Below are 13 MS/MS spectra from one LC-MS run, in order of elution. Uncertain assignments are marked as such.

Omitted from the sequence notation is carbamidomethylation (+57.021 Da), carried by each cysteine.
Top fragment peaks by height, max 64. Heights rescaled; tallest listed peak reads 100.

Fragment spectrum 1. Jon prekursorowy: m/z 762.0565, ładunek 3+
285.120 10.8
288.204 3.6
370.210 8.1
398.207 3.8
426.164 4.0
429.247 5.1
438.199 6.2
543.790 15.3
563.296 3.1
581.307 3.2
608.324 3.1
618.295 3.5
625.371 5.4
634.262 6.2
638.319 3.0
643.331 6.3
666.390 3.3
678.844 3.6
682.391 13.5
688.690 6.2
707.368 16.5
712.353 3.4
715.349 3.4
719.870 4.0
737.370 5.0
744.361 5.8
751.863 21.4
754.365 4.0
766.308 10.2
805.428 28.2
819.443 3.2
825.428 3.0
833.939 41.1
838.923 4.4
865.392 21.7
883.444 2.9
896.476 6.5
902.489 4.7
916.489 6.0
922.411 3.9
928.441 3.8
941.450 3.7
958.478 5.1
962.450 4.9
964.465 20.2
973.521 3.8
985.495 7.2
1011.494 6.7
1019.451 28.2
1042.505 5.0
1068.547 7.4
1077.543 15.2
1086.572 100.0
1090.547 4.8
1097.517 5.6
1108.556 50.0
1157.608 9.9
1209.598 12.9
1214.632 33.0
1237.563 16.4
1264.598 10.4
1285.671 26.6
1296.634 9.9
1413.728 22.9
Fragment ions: no assignments
Match: unidentified
Neutral mass: 2283.148 Da

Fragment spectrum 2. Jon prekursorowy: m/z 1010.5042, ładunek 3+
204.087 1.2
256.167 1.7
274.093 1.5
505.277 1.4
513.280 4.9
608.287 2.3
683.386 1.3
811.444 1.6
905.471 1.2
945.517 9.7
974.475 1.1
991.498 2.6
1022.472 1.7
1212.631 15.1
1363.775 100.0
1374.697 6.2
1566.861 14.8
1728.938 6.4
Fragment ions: no assignments
Match: none found
Neutral mass: 3028.491 Da

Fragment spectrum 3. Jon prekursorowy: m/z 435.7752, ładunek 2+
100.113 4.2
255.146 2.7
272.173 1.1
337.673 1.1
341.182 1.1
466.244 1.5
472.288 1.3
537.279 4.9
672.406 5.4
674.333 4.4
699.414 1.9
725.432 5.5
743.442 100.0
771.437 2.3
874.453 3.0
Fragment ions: y2-NH3 (255.146) | y2 (272.173)
Match: SLATLLPR (40%) / anything else (60%)
Neutral mass: 869.536 Da

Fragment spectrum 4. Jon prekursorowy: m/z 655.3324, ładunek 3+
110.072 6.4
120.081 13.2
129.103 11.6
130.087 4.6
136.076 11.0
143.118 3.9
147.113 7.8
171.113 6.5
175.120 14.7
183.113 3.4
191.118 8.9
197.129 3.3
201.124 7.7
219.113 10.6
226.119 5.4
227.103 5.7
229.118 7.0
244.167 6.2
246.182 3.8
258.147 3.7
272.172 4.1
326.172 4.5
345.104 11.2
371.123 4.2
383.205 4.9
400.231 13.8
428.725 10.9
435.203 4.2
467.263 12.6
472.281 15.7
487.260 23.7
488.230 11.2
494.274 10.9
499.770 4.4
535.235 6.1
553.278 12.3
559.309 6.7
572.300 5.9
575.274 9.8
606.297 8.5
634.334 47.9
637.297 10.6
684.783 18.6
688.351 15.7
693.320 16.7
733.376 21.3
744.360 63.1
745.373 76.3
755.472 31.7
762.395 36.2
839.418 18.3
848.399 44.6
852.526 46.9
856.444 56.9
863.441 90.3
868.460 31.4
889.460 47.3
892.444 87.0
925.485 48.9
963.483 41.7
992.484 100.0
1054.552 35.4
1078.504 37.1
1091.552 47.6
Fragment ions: no assignments
Match: not identified
Neutral mass: 1962.975 Da
Some peaks fit a peptide that may have been co-isolated: AFVETQFSPAGR, charge 2, m/z 655.33; its peaks: y1 (175.120) | b2 (219.113) | y4 (400.231) | y5 (487.260) | y6 (634.334) | y7 (762.395) | y8 (863.441) | y9 (992.484) | y10 (1091.552)

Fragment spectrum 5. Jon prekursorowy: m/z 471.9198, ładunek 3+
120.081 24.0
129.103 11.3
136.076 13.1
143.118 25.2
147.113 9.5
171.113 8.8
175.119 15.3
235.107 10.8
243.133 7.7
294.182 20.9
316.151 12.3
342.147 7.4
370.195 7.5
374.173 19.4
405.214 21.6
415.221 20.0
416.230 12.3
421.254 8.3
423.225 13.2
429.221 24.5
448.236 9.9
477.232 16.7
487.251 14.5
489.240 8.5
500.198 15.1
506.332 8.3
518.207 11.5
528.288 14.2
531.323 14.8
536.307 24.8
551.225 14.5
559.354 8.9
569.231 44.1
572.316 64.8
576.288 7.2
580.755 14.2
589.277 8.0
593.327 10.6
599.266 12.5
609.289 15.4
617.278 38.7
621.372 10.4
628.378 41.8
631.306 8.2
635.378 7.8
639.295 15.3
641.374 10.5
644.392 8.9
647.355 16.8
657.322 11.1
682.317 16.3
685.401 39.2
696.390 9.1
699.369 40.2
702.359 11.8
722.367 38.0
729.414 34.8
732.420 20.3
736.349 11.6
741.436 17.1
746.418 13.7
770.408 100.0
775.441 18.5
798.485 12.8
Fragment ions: immonium F (120.081) | y1-H2O (129.103) | y1 (147.113) | y4 (506.332) | b5-H2O (551.225) | b5 (569.231) | y5 (635.378) | b6 (682.317) | y6 (732.420)
Match: DTTHNLPEFIVK (70%) / anything else (30%)
Neutral mass: 1412.738 Da
Likely interfering peptide: GIAYIEFK, charge 2, m/z 470.76; its peaks: b2 (171.113) | y2 (294.182) | b4 (405.214) | y3 (423.225) | y4 (536.307) | y5 (699.369) | y6 (770.408)

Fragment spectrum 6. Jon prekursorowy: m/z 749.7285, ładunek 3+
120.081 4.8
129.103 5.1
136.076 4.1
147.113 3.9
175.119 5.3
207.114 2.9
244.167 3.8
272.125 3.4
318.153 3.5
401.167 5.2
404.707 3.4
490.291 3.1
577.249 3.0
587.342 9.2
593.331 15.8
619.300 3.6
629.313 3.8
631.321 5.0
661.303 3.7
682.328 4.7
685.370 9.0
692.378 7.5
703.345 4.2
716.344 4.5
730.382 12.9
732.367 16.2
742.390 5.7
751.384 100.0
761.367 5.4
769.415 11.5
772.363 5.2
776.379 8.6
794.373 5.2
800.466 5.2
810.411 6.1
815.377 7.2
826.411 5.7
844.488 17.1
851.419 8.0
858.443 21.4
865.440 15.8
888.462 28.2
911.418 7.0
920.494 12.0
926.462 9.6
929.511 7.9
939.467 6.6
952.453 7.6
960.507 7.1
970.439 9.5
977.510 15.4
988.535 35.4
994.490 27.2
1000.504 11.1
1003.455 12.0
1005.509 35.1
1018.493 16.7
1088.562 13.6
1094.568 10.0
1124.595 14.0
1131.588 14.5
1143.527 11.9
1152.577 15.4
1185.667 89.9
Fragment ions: no assignments
Match: none found
Neutral mass: 2246.164 Da

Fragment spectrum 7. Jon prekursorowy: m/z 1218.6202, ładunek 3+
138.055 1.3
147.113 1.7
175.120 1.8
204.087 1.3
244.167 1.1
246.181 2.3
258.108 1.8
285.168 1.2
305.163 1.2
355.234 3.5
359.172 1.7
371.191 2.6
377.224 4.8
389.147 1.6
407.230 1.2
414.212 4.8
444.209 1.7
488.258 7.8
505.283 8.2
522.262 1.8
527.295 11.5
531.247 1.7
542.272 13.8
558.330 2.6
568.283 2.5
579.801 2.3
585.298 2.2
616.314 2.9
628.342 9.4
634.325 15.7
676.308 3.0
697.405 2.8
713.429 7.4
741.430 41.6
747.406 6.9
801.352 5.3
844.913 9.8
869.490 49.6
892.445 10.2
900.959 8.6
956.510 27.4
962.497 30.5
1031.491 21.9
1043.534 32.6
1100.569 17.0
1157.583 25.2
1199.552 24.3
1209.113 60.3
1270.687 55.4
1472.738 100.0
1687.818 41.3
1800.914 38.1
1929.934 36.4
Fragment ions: no assignments
Match: no peptide assigned
Neutral mass: 3652.839 Da
Some peaks fit a peptide that may have been co-isolated: RQEITIQSSGGLSDSQIEQMVK, charge 2, m/z 1217.62; its peaks: y1 (147.113) | y2 (246.181) | b2 (285.168) | y3 (377.224) | b3 (414.212) | y4 (505.283) | b4 (527.295) | b5 (628.342) | y5 (634.325) | b6 (741.430) | y6 (747.406) | b8 (956.510) | y8 (962.497) | b10 (1100.569) | b14 (1472.738) | b16 (1687.818) | b17 (1800.914)

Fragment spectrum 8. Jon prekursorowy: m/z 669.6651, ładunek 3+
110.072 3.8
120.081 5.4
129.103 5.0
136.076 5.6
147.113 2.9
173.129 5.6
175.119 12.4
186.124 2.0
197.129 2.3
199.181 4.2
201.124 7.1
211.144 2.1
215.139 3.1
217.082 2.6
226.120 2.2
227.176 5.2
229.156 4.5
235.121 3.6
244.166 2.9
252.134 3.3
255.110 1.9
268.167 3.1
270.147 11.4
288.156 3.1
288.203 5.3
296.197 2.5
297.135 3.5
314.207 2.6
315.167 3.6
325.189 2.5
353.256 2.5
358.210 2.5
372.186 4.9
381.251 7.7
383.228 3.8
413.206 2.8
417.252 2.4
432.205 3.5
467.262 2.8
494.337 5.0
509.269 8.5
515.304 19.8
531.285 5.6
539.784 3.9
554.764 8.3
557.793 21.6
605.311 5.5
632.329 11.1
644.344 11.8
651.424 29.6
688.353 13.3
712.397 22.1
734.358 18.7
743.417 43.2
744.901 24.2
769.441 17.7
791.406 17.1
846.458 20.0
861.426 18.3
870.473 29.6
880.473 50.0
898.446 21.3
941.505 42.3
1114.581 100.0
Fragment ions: immonium H (110.072) | y1 (175.119) | y2 (288.203) | b2-H2O (297.135) | y3 (417.252) | y9^2 (539.784) | y7 (870.473) | y8 (941.505)
Match: QWMPTVDAHANEPLELR (65%) / anything else (35%)
Neutral mass: 2005.973 Da

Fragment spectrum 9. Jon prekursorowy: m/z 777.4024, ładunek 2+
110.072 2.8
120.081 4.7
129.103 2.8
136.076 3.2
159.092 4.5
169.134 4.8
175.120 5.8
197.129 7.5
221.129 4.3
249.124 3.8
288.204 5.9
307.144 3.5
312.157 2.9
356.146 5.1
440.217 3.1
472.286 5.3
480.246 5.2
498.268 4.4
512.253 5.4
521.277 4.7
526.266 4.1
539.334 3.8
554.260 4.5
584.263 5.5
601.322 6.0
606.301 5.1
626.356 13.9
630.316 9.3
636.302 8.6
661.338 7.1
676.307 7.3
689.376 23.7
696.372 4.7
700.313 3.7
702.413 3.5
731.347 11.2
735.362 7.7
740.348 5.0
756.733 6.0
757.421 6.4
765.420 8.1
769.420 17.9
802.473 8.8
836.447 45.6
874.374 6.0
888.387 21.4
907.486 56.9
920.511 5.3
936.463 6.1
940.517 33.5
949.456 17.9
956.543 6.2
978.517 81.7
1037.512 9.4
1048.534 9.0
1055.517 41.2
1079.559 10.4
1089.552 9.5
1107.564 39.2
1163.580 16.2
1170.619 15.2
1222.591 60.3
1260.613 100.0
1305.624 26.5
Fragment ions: no assignments
Match: not identified
Neutral mass: 1552.790 Da

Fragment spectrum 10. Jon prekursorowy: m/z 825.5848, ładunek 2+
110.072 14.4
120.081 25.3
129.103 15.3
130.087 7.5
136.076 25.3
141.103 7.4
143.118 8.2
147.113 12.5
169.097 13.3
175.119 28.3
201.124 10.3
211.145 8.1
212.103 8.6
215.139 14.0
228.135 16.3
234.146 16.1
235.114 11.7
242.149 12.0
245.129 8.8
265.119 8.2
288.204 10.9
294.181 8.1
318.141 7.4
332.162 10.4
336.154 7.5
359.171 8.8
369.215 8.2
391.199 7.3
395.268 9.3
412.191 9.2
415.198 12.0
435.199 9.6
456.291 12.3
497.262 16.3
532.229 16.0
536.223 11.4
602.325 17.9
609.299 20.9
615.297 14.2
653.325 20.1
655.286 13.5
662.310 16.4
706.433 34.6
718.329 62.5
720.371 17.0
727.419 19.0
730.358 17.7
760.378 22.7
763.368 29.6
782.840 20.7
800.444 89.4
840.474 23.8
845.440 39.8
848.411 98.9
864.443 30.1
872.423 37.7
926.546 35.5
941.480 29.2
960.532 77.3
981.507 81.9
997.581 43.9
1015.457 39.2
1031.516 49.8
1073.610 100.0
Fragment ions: no assignments
Match: no reliable match
Neutral mass: 1649.155 Da

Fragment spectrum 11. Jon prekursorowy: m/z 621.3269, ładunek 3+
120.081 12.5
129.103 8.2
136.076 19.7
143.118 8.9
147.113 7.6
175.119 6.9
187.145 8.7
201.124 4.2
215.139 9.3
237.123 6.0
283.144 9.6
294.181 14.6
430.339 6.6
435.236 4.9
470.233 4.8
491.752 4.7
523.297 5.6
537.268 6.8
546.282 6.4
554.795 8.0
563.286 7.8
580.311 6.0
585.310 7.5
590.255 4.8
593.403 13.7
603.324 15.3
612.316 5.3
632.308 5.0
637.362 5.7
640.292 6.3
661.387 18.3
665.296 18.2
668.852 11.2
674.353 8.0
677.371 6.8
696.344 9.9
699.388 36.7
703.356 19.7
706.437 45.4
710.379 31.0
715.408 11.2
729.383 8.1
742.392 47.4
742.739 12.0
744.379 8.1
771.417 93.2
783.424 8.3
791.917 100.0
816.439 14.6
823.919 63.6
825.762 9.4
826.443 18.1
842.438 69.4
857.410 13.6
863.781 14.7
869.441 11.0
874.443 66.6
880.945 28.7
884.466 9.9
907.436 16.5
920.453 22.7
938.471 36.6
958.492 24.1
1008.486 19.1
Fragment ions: no assignments
Match: no peptide assigned
Neutral mass: 1860.959 Da

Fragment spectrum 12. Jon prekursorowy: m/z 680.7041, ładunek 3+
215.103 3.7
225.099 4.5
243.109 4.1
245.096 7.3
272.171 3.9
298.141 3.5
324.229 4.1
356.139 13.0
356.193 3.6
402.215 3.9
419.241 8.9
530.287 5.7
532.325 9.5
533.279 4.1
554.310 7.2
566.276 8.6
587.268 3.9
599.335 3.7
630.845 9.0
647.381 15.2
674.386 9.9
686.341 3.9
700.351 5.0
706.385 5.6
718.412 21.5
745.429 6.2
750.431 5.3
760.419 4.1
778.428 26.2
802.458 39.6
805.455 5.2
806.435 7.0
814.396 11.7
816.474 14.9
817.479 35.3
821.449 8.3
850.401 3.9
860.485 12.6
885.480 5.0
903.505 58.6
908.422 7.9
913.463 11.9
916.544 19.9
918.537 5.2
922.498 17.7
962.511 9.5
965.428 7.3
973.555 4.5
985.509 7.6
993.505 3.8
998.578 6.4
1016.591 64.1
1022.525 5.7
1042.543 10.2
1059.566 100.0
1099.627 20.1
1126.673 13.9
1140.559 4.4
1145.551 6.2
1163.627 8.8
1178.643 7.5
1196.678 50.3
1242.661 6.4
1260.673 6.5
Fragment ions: b2 (215.103) | b3-H2O (298.141) | b5 (530.287) | y13^2 (806.435) | b9-NH3 (1042.543) | b9 (1059.566)
Match: DVTLTREMITLSFRTTR (30%) / anything else (70%)
Neutral mass: 2039.090 Da
Likely interfering peptide: SHMPLLVPM(ox)LTGNVLFPR, charge 3, m/z 680.04; its peaks: b2 (225.099) | y2 (272.171) | b3 (356.139) | y3 (419.241) | y4 (532.325) | b5 (566.276) | b7 (778.428) | y7 (802.458) | y8 (903.505) | y9 (1016.591) | y10 (1163.627) | y11 (1260.673)

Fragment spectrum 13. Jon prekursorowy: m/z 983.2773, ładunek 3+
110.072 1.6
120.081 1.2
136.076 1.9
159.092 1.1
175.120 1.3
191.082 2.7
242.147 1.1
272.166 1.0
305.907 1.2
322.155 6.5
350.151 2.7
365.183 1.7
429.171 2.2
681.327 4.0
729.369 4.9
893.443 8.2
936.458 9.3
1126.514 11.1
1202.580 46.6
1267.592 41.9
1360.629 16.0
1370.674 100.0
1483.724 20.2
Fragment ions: no assignments
Match: no reliable match
Neutral mass: 2946.810 Da

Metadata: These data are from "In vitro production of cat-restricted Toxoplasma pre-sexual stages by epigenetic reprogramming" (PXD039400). The study covers Homo sapiens and Toxoplasma gondii RH. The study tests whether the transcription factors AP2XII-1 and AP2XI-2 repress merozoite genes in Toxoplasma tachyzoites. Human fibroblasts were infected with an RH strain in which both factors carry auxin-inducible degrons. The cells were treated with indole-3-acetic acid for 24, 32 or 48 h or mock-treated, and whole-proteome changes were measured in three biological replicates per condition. Sample details: strain: RH AP2XII-1 mAID / AP2XI-2 mAID; material: infected human foreskin fibroblast cells; genotype: AP2XII-1 and AP2XI-2 conditional double knockdown (auxin-inducible degron); treatment: indole-3-acetic acid (AP2 depletion); time: 48 h; medium: DMEM with 10% fetal bovine serum. Proteolysis was carried out with trypsin. What were the spectra measured on? Q Exactive HF.